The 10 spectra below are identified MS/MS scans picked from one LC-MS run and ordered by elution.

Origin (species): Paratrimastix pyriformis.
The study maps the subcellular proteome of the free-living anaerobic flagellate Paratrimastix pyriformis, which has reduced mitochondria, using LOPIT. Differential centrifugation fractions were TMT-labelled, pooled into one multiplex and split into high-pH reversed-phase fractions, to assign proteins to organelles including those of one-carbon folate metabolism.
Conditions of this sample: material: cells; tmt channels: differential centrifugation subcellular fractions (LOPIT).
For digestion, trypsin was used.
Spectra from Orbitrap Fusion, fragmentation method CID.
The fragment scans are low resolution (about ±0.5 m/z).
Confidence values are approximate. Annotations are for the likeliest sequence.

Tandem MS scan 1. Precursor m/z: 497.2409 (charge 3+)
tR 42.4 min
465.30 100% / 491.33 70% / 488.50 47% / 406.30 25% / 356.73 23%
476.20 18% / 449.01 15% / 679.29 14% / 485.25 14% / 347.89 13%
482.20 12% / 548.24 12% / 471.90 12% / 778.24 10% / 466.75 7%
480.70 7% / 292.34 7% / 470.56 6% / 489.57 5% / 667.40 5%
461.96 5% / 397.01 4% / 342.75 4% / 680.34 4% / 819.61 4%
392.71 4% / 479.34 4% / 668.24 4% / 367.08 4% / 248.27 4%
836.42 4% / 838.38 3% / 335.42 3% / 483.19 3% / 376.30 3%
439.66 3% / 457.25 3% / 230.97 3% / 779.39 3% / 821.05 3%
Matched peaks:
356.73: b4++
406.30: b5++
449.01: y3
471.90: b6++
482.20: b2
483.19: b2 isotope
491.33: precursor-H2O+++
548.24: y4
679.29: y5
680.34: y5 isotope
778.24: y6
779.39: y6 isotope
What it could be:
* (+229.16)-DHTQ(+0.98)VMVNC(+57.02)R - probable, 95%
Share of listed intensity explained: 41% | Observed mass: 1488.701 Da

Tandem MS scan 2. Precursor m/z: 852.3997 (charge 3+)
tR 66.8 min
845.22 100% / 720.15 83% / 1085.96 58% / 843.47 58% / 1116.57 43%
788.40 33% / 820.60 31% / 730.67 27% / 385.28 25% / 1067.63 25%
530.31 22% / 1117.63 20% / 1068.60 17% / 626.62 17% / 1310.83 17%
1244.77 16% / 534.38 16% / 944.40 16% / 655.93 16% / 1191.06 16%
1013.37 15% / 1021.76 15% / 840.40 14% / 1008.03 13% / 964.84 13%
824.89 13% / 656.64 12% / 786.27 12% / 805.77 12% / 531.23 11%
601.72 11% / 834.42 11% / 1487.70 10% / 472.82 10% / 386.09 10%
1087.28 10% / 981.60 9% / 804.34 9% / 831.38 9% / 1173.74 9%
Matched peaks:
385.28: y3
472.82: b8++
530.31: b4
534.38: y9++
626.62: y5
655.93: y12++
720.15: y14++
786.27: y6
805.77: y16++
843.47: y7
845.22: b7
944.40: b8
964.84: b19++
1013.37: y20++
1021.76: b20++
1067.63: y9
1068.60: y9 isotope
1085.96: b21++
1116.57: b10
1117.63: b10 isotope
1173.74: b11
1244.77: b12
1310.83: y12
1487.70: b15
What it could be:
* (+229.16)-AGGDAEDVGDGAGGESHGC(+57.02)LQPIR as its M+1 isotope - secure, 99%
Share of listed intensity explained: 73% | Observed mass: 2554.177 Da (M+1 peak)

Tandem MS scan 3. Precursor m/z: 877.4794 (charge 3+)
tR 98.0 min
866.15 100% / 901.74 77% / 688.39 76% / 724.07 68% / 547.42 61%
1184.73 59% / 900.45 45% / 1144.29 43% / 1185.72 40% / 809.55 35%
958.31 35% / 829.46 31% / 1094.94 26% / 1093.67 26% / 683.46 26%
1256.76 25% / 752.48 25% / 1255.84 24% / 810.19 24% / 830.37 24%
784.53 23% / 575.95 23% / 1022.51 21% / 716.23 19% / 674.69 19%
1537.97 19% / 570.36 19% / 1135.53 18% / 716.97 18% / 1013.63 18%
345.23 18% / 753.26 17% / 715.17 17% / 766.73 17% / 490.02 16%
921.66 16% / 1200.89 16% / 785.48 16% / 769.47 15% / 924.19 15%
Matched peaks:
345.23: y3
490.02: b7++
547.42: b8++
570.36: b3
575.95: b9++
683.46: b4
688.39: b11++
716.23: y6
724.07: b12++
752.48: b13++
769.47: y15++
784.53: b5
809.55: b14++
829.46: y7
866.15: b15++
900.45: y8
901.74: b16++
921.66: b6
924.19: y18++
958.31: b17++
1013.63: y9
1093.67: b8
1184.73: y11
1185.72: y11 isotope
1255.84: y12
1537.97: y15
What it could be:
* (+229.16)-QIVLTHGN(+0.98)GPQAGNLALQQDLGR - secure, 98%
Share of listed intensity explained: 75% | Observed mass: 2629.416 Da

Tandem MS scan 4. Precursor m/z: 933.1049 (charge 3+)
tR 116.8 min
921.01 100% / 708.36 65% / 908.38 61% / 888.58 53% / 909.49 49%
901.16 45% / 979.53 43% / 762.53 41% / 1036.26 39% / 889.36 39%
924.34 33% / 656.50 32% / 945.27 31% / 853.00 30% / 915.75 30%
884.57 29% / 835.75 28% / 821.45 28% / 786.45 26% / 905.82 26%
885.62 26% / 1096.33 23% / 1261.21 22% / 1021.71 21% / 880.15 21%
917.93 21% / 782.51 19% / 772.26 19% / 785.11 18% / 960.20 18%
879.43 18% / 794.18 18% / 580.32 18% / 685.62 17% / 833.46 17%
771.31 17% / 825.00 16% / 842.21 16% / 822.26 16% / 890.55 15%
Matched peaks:
580.32: y5
708.36: y6
762.53: b12-H2O++
771.31: b12++
785.11: y14-H2O++
794.18: y14++
821.45: y7
822.26: y7 isotope
853.00: b13++
879.43: b14-H2O++
888.58: b14++
908.38: y8
924.34: y16++
945.27: b15++
979.53: b16-H2O++
1021.71: y9
1036.26: b17-H2O++
1261.21: b21++
What it could be:
* (+229.16)-APSDGYEFNTTEYAISLQC(+57.02)GSTR as its M+1 isotope - probable, 90%
Share of listed intensity explained: 47% | Observed mass: 2796.293 Da (M+1 peak)

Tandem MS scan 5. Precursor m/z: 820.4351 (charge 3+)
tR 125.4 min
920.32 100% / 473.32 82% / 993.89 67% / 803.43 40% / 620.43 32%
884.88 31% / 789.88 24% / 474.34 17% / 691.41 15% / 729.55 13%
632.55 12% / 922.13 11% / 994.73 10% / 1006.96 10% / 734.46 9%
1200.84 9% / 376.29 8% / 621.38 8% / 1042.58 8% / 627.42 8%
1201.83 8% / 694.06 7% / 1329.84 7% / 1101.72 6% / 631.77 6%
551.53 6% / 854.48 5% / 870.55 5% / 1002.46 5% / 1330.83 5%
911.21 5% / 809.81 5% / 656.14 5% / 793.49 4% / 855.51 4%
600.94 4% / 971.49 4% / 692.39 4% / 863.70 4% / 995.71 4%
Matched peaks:
376.29: y1
473.32: y2
474.34: y2 isotope
600.94: b9++
620.43: y3
621.38: y3 isotope
627.42: b4
691.41: y4
692.39: y4 isotope
694.06: b11++
729.55: b12++
854.48: y5
884.88: b14++
911.21: b15-H2O++
920.32: b15++
993.89: b16++
1002.46: b7
1101.72: b8
1200.84: b9
1201.83: b9 isotope
1329.84: b10
1330.83: b10 isotope
What it could be:
* (+229.16)-LQGVSC(+57.02)QVVEGAM(+15.99)YAFPK(+229.16) as its M+1 isotope - secure, 99%
Share of listed intensity explained: 72% | Observed mass: 2458.283 Da (M+1 peak)

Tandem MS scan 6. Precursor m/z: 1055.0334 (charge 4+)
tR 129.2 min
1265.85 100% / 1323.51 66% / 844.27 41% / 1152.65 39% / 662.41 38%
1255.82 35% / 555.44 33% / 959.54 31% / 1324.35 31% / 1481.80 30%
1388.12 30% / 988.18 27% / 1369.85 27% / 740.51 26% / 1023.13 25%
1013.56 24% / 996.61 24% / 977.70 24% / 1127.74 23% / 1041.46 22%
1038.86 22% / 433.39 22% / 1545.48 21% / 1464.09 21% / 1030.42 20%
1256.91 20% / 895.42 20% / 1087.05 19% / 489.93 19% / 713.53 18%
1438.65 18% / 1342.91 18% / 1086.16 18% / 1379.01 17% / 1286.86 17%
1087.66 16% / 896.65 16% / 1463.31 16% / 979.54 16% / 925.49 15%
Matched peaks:
433.39: y2
662.41: y4
844.27: y23+++ or b13++
925.49: y25+++
979.54: b7-NH3
988.18: y27+++
996.61: b7
1013.56: y19++
1087.05: y20++
1127.74: b8
1255.82: b9
1256.91: b9 isotope
1265.85: y23++
1323.51: y24++
1342.91: b10
1545.48: y28++
What it could be:
* (+229.16)-LPVNNQTMQSTQDPM(+15.99)IFAGGDLAGSHSIVEAVNDGK(+229.16) as its M+1 isotope - probable, 85%
Share of listed intensity explained: 48% | Observed mass: 4216.104 Da (M+1 peak)

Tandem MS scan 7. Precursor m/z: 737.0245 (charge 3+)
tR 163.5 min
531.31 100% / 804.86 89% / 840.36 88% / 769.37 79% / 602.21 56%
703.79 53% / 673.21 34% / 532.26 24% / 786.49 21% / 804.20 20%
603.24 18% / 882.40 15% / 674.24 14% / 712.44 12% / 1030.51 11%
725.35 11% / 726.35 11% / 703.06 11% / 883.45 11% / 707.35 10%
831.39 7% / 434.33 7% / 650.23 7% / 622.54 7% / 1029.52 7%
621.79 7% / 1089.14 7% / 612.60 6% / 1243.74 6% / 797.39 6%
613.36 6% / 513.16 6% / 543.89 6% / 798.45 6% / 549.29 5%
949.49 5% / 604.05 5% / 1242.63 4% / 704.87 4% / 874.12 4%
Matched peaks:
434.33: y4
531.31: y5
532.26: y5 isotope
549.29: b3
602.21: y6
603.24: y6 isotope
621.79: b9-H2O++
673.21: y7
674.24: y7 isotope
707.35: a4
712.44: b10++
769.37: b11++
786.49: y8
804.86: b12++
840.36: b13++
882.40: b5
883.45: b5 isotope
949.49: y9
1029.52: b6
1242.63: b9-H2O
What it could be:
* (+229.16)-DFGWFFGSSYLAAPN(+0.98)GSR - probable, 90%
Share of listed intensity explained: 75% | Observed mass: 2208.052 Da

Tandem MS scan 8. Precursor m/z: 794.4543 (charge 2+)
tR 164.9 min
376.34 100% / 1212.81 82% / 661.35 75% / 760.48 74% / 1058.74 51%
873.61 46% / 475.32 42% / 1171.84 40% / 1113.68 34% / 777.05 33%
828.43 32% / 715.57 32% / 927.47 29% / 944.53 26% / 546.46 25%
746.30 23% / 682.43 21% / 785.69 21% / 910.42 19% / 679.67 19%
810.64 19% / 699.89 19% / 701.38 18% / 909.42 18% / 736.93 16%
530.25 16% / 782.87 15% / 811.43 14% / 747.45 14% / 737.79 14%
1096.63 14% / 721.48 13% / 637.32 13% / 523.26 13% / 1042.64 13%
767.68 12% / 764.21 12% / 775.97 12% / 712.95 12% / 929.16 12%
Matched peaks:
376.34: y1
475.32: y2
530.25: b5
546.46: y3
661.35: y4
715.57: b7
736.93: y12++
760.48: y5
785.69: precursor-H2O++
828.43: b8
873.61: y6
909.42: b9-H2O
910.42: b9-NH3
927.47: b9
944.53: y7
1042.64: b10
1058.74: y8
1096.63: b11-NH3
1113.68: b11
1171.84: y9
1212.81: b12
What it could be:
* DMGIINALVDAVK(+229.16) - secure, 99%
Share of listed intensity explained: 72% | Observed mass: 1586.894 Da

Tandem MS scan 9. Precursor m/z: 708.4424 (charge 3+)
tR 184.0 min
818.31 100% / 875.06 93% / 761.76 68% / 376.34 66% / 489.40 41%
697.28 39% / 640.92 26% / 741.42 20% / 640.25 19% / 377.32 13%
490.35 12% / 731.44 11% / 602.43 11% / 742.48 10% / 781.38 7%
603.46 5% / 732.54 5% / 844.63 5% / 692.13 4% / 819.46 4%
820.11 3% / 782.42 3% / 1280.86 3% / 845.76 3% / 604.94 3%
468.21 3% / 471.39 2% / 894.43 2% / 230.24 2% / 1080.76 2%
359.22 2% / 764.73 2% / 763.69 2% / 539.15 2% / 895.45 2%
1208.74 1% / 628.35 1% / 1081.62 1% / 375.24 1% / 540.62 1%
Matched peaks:
376.34: y1
377.32: y1 isotope
471.39: y2-H2O
489.40: y2
490.35: y2 isotope
602.43: y3
603.46: y3 isotope
604.94: b9++
628.35: b4
640.25: b10++
692.13: y10++
697.28: b11++
731.44: y4
732.54: y4 isotope
741.42: b5
742.48: b5 isotope
761.76: b12++
818.31: b13++
844.63: y5
845.76: y5 isotope
1080.76: b8
1081.62: b8 isotope
1208.74: b9
What it could be:
* (+229.16)-LAN(+0.98)VIPLEQAIELLK(+229.16) - probable, 95%
Share of listed intensity explained: 74% | Observed mass: 2122.305 Da

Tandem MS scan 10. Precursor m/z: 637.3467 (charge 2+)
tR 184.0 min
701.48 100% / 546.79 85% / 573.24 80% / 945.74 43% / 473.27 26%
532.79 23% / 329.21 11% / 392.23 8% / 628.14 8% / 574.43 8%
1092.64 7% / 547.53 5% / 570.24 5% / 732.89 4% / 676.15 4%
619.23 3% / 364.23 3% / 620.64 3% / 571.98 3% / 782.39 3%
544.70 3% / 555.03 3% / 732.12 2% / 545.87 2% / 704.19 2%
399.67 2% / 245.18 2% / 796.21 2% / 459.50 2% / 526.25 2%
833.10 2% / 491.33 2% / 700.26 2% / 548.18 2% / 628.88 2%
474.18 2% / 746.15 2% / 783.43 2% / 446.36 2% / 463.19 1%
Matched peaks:
329.21: y2
570.24: b3
573.24: y4
574.43: y4 isotope
701.48: b4
704.19: y5
945.74: b6
1092.64: b7
What it could be:
* (+229.16)-LNIMPFFY - secure, 98%
Share of listed intensity explained: 54% | Observed mass: 1272.679 Da